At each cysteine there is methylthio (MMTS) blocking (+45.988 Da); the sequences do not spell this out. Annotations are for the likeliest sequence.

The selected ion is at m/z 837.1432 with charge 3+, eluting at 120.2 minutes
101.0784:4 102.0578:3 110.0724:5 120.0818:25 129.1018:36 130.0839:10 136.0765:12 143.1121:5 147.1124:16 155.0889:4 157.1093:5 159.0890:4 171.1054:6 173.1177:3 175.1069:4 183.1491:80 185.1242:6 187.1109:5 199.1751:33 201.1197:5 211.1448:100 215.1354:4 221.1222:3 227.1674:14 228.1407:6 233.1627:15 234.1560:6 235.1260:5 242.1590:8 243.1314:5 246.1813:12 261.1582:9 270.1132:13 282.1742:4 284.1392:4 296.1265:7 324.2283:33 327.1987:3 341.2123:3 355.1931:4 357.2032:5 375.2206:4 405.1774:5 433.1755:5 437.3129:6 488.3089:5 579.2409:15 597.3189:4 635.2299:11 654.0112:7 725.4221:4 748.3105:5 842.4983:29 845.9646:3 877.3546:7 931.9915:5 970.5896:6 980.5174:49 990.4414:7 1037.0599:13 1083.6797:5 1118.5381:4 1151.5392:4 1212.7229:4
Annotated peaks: y1 = 147.1124; y2 = 246.1813; y3 = 375.2206; y4 = 488.3089; y8 = 842.4983; y9 = 970.5896; y10 = 1083.6797; y11 = 1212.7229; y15++ = 845.9646; y17++ = 931.9915; y18++ = 980.5174; y19++ = 1037.0599; b3 = 324.2283; b4 = 437.3129; y1-H2O = 129.1018; y1-NH3 = 130.0839; internal PGDY = 433.1755; internal PGDYSD = 635.2299; immonium Y = 136.0765
Candidate: IIPILPGDYSDLELKPTGVLEVK
Probability: 95%
Elemental formula: C117H193N25O35 | Monoisotopic mass: 2508.4091 Da | Matched intensity: 36% | Cleavages seen: 13 of 22 | Order taken from the database: I1-P3, G7-D8, Y9-L12, P16-V19

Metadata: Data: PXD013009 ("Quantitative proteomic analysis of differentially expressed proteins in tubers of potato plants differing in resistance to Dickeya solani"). Origin (species): Solanum tuberosum. Sample details: material: tuber tissue. Proteins were cut into peptides with trypsin. What were the spectra measured on? Q Exactive.